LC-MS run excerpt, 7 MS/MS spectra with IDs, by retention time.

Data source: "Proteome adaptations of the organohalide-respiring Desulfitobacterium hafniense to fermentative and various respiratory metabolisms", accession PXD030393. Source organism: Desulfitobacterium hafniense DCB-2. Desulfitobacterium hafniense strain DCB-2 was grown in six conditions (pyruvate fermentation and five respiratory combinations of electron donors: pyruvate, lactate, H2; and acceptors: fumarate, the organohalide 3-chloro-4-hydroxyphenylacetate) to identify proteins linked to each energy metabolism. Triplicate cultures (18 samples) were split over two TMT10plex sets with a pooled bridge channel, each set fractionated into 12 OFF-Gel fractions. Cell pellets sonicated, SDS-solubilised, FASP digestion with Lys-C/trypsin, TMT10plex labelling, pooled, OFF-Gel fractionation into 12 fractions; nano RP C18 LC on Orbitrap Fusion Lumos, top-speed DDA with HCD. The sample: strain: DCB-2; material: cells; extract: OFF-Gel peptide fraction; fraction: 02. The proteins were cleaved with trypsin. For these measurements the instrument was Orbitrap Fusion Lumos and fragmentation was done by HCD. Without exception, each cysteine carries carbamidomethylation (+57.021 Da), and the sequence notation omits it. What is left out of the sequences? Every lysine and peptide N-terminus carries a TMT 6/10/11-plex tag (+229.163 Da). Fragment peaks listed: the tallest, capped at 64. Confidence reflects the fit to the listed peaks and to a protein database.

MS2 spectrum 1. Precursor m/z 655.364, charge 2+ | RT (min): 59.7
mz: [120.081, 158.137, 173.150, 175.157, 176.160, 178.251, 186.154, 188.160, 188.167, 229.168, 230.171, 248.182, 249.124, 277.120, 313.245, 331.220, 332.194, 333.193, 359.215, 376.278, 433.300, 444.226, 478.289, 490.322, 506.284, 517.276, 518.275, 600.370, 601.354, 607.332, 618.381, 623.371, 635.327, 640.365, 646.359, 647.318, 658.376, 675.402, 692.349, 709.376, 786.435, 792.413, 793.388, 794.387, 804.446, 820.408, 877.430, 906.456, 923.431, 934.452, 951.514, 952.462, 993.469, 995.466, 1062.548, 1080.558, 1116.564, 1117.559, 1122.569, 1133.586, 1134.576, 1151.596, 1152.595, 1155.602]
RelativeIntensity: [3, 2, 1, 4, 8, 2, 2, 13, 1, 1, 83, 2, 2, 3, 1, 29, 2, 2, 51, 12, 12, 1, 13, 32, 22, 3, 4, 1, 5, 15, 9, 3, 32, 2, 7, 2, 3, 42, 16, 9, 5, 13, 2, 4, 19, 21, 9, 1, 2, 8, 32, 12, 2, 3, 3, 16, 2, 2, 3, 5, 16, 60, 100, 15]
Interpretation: EFEGQGGK
ID confidence: firm
Labelled peaks: 120.081 (imm F), 230.171 (cleaved tag), 249.124 (int FE-CO), 277.120 (int FE), 331.220 (a1), 359.215 (b1), 376.278 (y1), 433.300 (y2), 478.289 (a2), 490.322 (y3), 506.284 (b2), 600.370 (y4-H2O), 601.354 (y4-NH3), 607.332 (a3), 618.381 (y4), 635.327 (b3), 646.359 (parent-H2O(2+)), 658.376 (y5-NH3), 675.402 (y5), 692.349 (b4), 786.435 (y6-H2O), 792.413 (a5), 804.446 (y6), 820.408 (b5), 877.430 (b6), 906.456 (a7), 934.452 (b7), 951.514 (y7)

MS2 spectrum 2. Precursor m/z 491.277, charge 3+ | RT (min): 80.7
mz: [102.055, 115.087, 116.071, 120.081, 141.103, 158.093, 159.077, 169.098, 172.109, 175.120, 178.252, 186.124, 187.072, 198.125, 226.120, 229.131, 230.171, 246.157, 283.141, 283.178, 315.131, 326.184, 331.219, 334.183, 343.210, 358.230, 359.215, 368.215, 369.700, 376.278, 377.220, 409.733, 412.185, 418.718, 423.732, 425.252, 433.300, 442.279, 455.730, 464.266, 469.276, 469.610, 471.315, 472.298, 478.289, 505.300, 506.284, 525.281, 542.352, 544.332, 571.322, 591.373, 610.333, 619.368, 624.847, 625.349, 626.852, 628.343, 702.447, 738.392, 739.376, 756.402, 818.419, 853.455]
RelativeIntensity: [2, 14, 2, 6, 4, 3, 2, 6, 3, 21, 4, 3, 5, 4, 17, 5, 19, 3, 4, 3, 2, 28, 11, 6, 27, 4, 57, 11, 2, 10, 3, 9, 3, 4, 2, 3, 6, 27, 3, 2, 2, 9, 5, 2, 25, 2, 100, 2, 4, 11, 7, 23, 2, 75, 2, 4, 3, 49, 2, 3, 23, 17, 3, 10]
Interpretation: EFLPQGEVPAR
ID confidence: firm
Labelled peaks: 102.055 (imm E), 120.081 (imm F), 141.103 (int PA-CO), 158.093 (y1-NH3), 159.077 (int GE-CO), 169.098 (int PA), 172.109 (y3(2+)), 175.120 (y1), 187.072 (int GE), 198.125 (int PQ-CO), 226.120 (int PQ), 229.131 (y2-NH3), 230.171 (cleaved tag), 246.157 (y2), 283.141 (int PQG), 315.131 (int QGE), 326.184 (y3-NH3), 331.219 (a1), 343.210 (y3), 359.215 (b1), 369.700 (y7-H2O(2+)), 412.185 (int PQGE), 418.718 (y8-NH3(2+)), 425.252 (y4-NH3), 442.279 (y4), 478.289 (a2), 506.284 (b2), 571.322 (y5), 591.373 (a3), 610.333 (y6-H2O), 619.368 (b3), 628.343 (y6), 738.392 (y7-H2O), 739.376 (y7-NH3), 756.402 (y7), 853.455 (y8)

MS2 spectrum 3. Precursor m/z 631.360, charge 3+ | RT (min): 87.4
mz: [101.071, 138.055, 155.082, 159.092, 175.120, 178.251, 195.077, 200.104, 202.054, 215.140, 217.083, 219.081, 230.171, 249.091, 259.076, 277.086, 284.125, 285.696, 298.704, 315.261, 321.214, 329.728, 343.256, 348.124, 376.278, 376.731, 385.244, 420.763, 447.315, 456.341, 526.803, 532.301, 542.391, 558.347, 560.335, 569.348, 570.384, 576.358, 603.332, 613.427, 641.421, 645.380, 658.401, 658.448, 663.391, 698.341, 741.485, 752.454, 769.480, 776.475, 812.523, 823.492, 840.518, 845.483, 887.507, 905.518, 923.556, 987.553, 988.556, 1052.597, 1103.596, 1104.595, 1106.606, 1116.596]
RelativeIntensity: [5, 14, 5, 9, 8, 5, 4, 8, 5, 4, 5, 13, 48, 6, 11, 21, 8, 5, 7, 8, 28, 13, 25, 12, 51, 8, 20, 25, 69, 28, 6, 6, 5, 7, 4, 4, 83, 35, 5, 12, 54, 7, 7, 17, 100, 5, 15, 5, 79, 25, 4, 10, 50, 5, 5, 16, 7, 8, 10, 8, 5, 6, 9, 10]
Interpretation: LLNAQAM[Oxidation]ELSEAK
ID confidence: firm
Labelled peaks: 101.071 (imm Q), 200.104 (int AQ), 217.083 (int SE), 219.081 (int AM[Oxidation]), 230.171 (cleaved tag), 249.091 (int M[Oxidation]E-CO), 259.076 (int M[Oxidation]E-H2O), 277.086 (int M[Oxidation]E), 315.261 (a1), 343.256 (b1), 348.124 (int AM[Oxidation]E), 376.278 (y1), 447.315 (y2), 456.341 (b2), 542.391 (a3), 558.347 (y3-H2O), 570.384 (b3), 576.358 (y3), 613.427 (a4), 641.421 (b4), 645.380 (y4-H2O), 663.391 (y4), 741.485 (a5), 752.454 (b5-NH3), 769.480 (b5), 776.475 (y5), 812.523 (a6), 823.492 (b6-NH3), 840.518 (b6), 887.507 (y6-H2O), 905.518 (y6), 923.556 (b7-CH4SO), 987.553 (b7), 988.556 (y7-CH4SO), 1052.597 (b8-CH4SO), 1116.596 (b8)

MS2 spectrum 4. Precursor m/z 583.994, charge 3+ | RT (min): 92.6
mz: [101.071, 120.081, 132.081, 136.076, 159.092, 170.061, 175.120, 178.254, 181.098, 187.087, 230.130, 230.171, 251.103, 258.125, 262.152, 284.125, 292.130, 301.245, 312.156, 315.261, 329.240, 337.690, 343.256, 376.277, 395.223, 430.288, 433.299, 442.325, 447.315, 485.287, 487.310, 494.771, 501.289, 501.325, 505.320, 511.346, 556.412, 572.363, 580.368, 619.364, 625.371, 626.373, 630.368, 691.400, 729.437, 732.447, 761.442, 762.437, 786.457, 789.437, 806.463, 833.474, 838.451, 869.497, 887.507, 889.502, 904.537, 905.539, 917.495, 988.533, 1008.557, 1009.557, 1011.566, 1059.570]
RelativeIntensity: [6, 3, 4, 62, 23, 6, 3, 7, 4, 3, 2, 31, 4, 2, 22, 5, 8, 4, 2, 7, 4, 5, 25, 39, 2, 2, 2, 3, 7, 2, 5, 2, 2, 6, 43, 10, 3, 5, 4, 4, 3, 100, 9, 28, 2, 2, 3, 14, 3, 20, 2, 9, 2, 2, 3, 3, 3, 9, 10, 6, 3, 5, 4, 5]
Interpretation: LPADYQAAWEK
ID confidence: firm
Labelled peaks: 101.071 (imm Q), 136.076 (imm Y), 159.092 (imm W), 230.130 (int AW-CO), 230.171 (cleaved tag), 258.125 (int AW), 284.125 (int PAD), 292.130 (int YQ), 315.261 (a1), 337.690 (y3-NH3(2+)), 343.256 (b1), 376.277 (y1), 487.310 (y2-H2O), 505.320 (y2), 511.346 (b3), 626.373 (b4), 691.400 (y3), 761.442 (a5), 762.437 (y4), 789.437 (b5), 833.474 (y5), 889.502 (a6), 917.495 (b6), 988.533 (b7), 1059.570 (b8)

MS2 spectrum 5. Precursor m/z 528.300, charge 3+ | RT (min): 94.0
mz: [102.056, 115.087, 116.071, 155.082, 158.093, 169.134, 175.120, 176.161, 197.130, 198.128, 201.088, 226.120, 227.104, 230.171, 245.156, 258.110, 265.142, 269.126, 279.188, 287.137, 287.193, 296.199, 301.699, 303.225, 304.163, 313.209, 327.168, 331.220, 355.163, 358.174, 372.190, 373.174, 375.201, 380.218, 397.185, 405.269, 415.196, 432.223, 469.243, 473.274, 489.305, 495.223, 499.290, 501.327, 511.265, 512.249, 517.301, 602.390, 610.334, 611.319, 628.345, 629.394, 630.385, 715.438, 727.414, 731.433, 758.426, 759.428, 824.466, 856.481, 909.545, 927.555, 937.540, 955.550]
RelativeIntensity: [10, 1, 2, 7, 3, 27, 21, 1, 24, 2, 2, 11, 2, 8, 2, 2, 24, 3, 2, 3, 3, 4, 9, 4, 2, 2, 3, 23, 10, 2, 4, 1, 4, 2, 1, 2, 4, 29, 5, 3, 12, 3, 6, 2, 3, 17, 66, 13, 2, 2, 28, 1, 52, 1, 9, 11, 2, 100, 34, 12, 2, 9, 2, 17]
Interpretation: TWIEPVVPGAER
ID confidence: firm
Labelled peaks: 102.056 (imm E), 155.082 (int PG), 158.093 (y1-NH3), 169.134 (int PV-CO), 175.120 (y1), 197.130 (int PV), 201.088 (int AE), 226.120 (int PGA), 227.104 (int EP), 230.171 (cleaved tag), 258.110 (int GAE), 265.142 (y5(2+)), 287.137 (y2-NH3), 296.199 (int PVV), 303.225 (a1), 304.163 (y2), 331.220 (b1), 355.163 (int PGAE), 358.174 (y3-NH3), 375.201 (y3), 415.196 (y4-NH3), 432.223 (y4), 489.305 (a2), 499.290 (b2-H2O), 511.265 (y5-H2O), 512.249 (y5-NH3), 517.301 (b2), 602.390 (a3), 610.334 (y6-H2O), 611.319 (y6-NH3), 628.345 (y6), 630.385 (b3), 727.414 (y7), 731.433 (a4), 759.428 (b4), 824.466 (y8), 856.481 (b5), 927.555 (a6), 937.540 (b6-H2O), 955.550 (b6)

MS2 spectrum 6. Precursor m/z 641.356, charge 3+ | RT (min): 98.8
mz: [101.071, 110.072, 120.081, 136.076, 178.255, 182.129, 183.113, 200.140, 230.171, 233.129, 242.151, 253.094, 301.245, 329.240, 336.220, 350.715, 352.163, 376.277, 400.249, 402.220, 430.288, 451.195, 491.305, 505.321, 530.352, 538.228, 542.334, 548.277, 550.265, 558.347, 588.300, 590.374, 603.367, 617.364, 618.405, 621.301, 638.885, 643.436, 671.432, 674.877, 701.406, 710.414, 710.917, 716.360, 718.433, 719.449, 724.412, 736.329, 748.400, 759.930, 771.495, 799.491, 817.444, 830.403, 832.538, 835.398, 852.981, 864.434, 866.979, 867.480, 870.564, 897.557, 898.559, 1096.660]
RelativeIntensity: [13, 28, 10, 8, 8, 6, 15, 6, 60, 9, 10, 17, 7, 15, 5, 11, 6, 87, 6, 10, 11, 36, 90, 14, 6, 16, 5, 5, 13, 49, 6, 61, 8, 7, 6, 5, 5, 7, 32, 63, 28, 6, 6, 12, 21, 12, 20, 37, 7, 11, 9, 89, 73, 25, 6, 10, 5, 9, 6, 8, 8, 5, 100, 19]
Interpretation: GDWQNPYLTLEK
ID confidence: good
Labelled peaks: 101.071 (imm Q), 136.076 (imm Y), 230.171 (cleaved tag), 376.277 (y1), 402.220 (b2), 505.321 (y2), 588.300 (b3), 618.405 (y3), 716.360 (b4), 719.449 (y4), 830.403 (b5), 832.538 (y5)

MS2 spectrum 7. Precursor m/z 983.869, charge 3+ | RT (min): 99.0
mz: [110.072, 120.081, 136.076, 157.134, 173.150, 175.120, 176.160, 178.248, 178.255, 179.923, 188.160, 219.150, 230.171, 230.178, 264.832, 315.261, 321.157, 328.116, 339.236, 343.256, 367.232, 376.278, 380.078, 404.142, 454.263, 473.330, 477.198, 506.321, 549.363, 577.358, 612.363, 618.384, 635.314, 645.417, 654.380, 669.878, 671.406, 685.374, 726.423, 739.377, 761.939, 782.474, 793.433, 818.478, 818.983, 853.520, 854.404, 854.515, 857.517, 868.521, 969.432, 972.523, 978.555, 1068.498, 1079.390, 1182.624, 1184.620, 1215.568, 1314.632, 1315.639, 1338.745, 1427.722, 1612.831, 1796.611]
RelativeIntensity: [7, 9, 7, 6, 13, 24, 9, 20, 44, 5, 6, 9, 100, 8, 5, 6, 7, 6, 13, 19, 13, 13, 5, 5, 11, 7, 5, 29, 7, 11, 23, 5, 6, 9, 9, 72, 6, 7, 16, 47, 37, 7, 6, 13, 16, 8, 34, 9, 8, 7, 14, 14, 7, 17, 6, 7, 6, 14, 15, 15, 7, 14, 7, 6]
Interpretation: HSTVKPDDIAIVFVDDSNSIYR
ID confidence: firm
Labelled peaks: 110.072 (imm H), 120.081 (imm F), 136.076 (imm Y), 175.120 (y1), 230.171 (cleaved tag), 321.157 (y2-NH3), 328.116 (int PDD), 339.236 (a1), 367.232 (b1), 404.142 (int DSNS), 454.263 (b2), 477.198 (int FVDD), 506.321 (b5(2+)), 612.363 (b7(2+)), 635.314 (y5-NH3), 645.417 (int STVK), 654.380 (b4), 669.878 (b8(2+)), 685.374 (int KPDD), 726.423 (b9(2+)), 739.377 (y6), 761.939 (b10(2+)), 818.478 (b11(2+)), 818.983 (b11(2+) M+1), 854.404 (y7), 969.432 (y8), 1068.498 (y9), 1215.568 (y10), 1314.632 (y11), 1315.639 (y11 M+1), 1338.745 (b8), 1427.722 (y12)